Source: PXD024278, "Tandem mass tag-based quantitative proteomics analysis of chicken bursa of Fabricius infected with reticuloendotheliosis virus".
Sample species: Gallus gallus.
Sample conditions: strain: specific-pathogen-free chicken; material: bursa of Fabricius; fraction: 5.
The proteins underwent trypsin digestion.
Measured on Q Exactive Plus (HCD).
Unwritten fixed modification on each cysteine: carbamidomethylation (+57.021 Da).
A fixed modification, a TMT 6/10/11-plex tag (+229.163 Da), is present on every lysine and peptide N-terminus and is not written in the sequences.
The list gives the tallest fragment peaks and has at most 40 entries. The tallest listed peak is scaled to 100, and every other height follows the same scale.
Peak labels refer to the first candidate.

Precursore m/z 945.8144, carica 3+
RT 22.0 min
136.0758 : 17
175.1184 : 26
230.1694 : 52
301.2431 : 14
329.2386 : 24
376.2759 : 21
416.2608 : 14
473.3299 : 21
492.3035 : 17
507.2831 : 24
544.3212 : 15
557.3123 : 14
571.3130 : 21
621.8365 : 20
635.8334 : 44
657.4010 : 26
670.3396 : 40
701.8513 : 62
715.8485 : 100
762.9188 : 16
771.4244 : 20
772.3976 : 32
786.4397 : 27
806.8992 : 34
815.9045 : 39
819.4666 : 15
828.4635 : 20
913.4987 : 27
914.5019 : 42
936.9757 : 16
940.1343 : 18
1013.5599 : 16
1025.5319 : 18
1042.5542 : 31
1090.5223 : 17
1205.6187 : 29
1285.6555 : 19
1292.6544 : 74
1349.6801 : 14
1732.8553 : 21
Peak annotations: y1 +R at 175.12, y3 +QL at 416.26, y4 +Q at 544.32, y5 +L at 657.40, y6 +E at 786.44, y7 +Q at 914.50, y8 +Q at 1042.55, y9 +Y at 1205.62, y10 +S at 1292.65, b4 at 771.42, b6 +LE at 1013.56, b6 2+ at 507.28, b7 2+ +Q at 571.31, b8 2+ +E at 635.83, b9 2+ +C at 715.85, b10 2+ +I at 772.40, b11 2+ +S at 815.90, y8-NH3 at 1025.53, b11-H2O 2+ at 806.90, parent-NH3 3+ at 940.13, immonium Y at 136.08, cleaved tag at 230.17
Proposed sequence: RQEQLEQECISYQQELQQLR - confident
Formula: C116[13C]4H196N35[15N]O41S
Theoretical neutral mass: 2834.4184 Da
Precursor error: +1.0 ppm
Matched intensity: 65%
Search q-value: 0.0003
Organism: Gallus gallus
Observed mass: 2834.421 Da
Residues whose order the peaks leave open: R1-Q4, L5-E6, Q18-L19